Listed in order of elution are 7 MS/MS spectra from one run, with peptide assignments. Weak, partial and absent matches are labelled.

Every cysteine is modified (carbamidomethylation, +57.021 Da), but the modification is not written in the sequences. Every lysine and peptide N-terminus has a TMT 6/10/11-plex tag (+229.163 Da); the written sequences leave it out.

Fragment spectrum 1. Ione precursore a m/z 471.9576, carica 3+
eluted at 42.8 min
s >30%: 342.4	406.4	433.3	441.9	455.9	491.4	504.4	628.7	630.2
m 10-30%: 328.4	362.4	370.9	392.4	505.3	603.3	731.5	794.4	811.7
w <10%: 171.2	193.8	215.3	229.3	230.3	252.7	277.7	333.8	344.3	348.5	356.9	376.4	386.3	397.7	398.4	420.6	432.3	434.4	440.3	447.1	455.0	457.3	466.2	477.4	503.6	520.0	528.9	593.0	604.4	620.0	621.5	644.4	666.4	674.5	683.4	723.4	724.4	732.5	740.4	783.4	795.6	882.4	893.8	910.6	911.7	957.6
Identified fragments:
y3: 504.4
y2: 433.3
b7++: 455.9
b6++: 406.4
b8++: 491.4
b4++: 342.4
y6: 731.5
y3 isotope: 505.3
b6-NH3: 794.4
b5++: 370.9
y4: 603.3
y1: 376.4
y2 isotope: 434.4
b9++: 520.0
b2-NH3: 440.3
b2: 457.3
b7: 910.6
b6-NH3 isotope: 795.6
y6 isotope: 732.5
b1++: 193.8
y5: 674.5
y4 isotope: 604.4
b1: 386.3
b5: 740.4
b4: 683.4
b2++: 229.3
y8: 957.6
b7 isotope: 911.7
Proposed sequence: RAPEGAVAGK
ID confidence: confident
Modifications: only the fixed ones
Mass error: +0.3 ppm
Matched intensity: 57%
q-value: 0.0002
Organism: Paratrimastix pyriformis
Precursor neutral mass: 1412.851 Da

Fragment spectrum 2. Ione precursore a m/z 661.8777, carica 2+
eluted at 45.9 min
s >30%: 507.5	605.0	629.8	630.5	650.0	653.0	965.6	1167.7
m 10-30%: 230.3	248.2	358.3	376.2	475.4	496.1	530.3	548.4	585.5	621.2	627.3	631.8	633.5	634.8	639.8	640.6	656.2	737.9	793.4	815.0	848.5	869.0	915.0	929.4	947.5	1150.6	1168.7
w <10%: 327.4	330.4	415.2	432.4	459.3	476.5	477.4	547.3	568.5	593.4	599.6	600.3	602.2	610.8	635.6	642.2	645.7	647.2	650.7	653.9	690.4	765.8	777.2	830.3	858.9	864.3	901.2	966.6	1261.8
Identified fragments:
parent-H2O++: 653.0
y7: 965.6
y1: 376.2
b1: 358.3
y2: 475.4
b3: 530.3
y5: 793.4
y4: 633.5
b7: 947.5
b6: 848.5
y7 isotope: 966.6
b4: 690.4
a1: 330.4
b6-H2O: 830.3
b2: 459.3
Proposed sequence: QTACSAVK
ID confidence: confident
Modifications: only the fixed ones
Mass error: -1.6 ppm
Matched intensity: 27%
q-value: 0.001
Organism: Paratrimastix pyriformis
Precursor neutral mass: 1321.741 Da

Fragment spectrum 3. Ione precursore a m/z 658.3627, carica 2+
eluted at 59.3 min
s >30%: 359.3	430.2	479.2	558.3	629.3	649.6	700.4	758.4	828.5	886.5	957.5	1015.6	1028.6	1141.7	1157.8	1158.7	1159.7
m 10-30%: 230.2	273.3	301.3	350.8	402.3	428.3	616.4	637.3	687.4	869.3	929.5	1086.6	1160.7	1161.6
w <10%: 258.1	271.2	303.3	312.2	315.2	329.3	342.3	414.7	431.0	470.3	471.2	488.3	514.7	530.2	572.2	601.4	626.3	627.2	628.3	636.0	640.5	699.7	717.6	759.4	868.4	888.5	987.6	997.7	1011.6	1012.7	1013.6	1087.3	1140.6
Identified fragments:
b7: 957.5
parent-H2O++: 649.6
b8: 1028.6
y8: 886.5
b2: 430.2
b5: 700.4
b4: 629.3
y9: 1015.6
y3: 359.3
b9: 1141.7
b6: 828.5
y7: 758.4
b3: 558.3
b1: 301.3
y6: 687.4
y5: 616.4
a1: 273.3
a2: 402.3
a7: 929.5
y2-NH3: 271.2
y4: 488.3
a4: 601.4
y3-NH3: 342.3
y7 isotope: 759.4
a3: 530.2
b2 isotope: 431.0
y4-NH3: 471.2
y4-H2O: 470.3
b8-NH3: 1011.6
Proposed sequence: AEQAAQEALR
ID confidence: confident
Modifications: only the fixed ones
Mass error: +1.0 ppm
Matched intensity: 64%
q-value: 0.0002
Organism: Paratrimastix pyriformis
Precursor neutral mass: 1314.711 Da

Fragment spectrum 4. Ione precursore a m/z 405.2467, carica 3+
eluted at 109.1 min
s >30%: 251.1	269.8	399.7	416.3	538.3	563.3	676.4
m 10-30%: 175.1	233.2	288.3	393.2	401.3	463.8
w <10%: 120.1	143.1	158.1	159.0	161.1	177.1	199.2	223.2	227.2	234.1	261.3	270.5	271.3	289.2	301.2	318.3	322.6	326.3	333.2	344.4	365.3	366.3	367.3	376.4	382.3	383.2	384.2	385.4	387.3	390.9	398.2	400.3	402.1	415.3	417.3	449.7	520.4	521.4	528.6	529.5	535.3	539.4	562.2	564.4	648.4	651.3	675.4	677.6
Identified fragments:
y4++: 269.8
y4: 538.3
b4: 676.4
b2: 416.3
b3: 563.3
y3: 401.3
y2: 288.3
y1: 175.1
b6++: 463.8
y5++: 326.3
y4 isotope: 539.4
b3 isotope: 564.4
b2 isotope: 417.3
F immonium: 120.1
y1-NH3: 158.1
Proposed sequence: ADFLHLLR
ID confidence: confident
Modifications: only the fixed ones
Mass error: +0.1 ppm
Matched intensity: 68%
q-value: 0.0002
Organism: Paratrimastix pyriformis
Precursor neutral mass: 1212.718 Da

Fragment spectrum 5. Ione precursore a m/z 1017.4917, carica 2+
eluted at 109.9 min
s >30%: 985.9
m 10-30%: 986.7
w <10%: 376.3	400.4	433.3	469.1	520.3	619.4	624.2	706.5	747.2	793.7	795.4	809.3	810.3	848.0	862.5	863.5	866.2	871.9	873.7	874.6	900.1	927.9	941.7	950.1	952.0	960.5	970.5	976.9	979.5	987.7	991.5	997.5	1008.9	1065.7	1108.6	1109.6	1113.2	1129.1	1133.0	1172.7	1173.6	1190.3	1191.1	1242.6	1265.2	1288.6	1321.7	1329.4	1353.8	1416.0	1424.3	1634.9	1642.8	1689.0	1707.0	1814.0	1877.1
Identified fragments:
b6: 862.5
y8: 1172.7
b6 isotope: 863.5
y4: 706.5
y8 isotope: 1173.6
Proposed sequence: VASMEDM[+15.9949]MTSWSGK
ID confidence: possible
Alternative assignments: VASMEDMM[+15.9949]TSWSGK [possible]
Organism: Paratrimastix pyriformis
Precursor neutral mass: 2032.969 Da

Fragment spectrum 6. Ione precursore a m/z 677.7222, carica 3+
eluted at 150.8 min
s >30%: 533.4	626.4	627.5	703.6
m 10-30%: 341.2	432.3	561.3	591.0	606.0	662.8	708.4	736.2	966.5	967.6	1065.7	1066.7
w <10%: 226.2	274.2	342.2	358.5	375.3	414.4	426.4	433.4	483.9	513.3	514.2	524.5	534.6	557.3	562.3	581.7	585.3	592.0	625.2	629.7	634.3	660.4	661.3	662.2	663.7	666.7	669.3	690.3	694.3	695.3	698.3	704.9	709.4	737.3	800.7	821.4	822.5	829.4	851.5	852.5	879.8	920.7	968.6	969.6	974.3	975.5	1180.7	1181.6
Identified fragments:
y12++: 703.6
b4: 626.4
y9++: 533.4
b4 isotope: 627.5
y6: 708.4
b7: 966.5
b9++: 606.0
b10++: 662.8
y10++: 591.0
b7 isotope: 967.6
y4: 432.3
y9: 1065.7
b11++: 736.2
y5: 561.3
y7: 821.4
b3: 513.3
y6 isotope: 709.4
b6: 851.5
b3 isotope: 514.2
y10: 1180.7
b2: 414.4
y5 isotope: 562.3
y7 isotope: 822.5
y2: 274.2
y4 isotope: 433.4
Proposed sequence: IAVIPQDPFLFEGTVR
ID confidence: confident
Modifications: only the fixed ones
Mass error: +2.2 ppm
Matched intensity: 77%
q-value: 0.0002
Organism: Paratrimastix pyriformis
Precursor neutral mass: 2030.145 Da

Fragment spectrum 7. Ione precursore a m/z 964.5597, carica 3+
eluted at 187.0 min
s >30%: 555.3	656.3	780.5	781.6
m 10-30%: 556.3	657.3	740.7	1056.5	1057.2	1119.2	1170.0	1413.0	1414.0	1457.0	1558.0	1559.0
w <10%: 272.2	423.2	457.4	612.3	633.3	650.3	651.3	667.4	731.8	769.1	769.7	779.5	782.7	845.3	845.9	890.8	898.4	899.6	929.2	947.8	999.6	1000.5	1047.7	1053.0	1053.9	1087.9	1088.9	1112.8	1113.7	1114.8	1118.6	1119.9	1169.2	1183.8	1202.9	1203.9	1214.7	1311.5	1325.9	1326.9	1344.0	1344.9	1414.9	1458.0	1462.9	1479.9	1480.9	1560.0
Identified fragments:
b5: 780.5
y4: 555.3
y5: 656.3
b5 isotope: 781.6
y13++: 740.7
y21++: 1170.0
b11: 1413.0
b11 isotope: 1414.0
y5 isotope: 657.3
y4 isotope: 556.3
y19++: 1056.5
y13: 1479.9
y13-H2O++ or y13-NH3++: 731.8
b9: 1202.9
y8: 999.6
b15++: 890.8
y13 isotope: 1480.9
b20++: 1169.2
b8: 1087.9
b9 isotope: 1203.9
y8 isotope: 1000.5
b19++: 1118.6
y7: 898.4
y9: 1112.8
b8 isotope: 1088.9
b4: 667.4
y10: 1183.8
y2: 272.2
b2: 457.4
y7 isotope: 899.6
Proposed sequence: LNPLLPPLDPIPAQAITELTPWPR
ID confidence: confident
Modifications: only the fixed ones
Mass error: +1.7 ppm
Matched intensity: 70%
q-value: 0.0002
Organism: Paratrimastix pyriformis
Precursor neutral mass: 2890.657 Da

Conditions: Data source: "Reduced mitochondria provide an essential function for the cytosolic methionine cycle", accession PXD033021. organism=Paratrimastix pyriformis. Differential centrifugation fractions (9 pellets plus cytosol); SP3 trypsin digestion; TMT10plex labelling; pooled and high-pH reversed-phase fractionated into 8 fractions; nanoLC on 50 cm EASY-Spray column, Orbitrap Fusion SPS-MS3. Experimental condition: material: cells; tmt channels: differential centrifugation subcellular fractions (LOPIT). Digested with trypsin. The peptide ions were fragmented by CID; the mass spectrometer was Orbitrap Fusion. Fragment m/z values are accurate only to about 0.5.